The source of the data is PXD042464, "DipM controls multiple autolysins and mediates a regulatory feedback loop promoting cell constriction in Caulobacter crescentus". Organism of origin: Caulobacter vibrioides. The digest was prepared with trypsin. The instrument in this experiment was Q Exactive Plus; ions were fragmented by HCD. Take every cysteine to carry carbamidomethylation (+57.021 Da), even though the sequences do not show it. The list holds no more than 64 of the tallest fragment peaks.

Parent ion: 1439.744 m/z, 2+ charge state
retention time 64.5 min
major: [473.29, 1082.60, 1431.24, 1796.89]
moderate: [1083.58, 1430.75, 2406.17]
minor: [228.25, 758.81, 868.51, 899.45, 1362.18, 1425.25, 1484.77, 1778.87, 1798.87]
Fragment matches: y4 473.29, y16 1796.89, b7 868.51, b9 +VD 1082.60, b21 2406.17, y16-H2O 1778.87, precursor-H2O²⁺ 1430.75, precursor-NH3²⁺ 1431.24
Best hit: KIAQWQLVDSNAEALSFFELDAARR
Conf.: low, 60%
Measured neutral mass: 2877.473 Da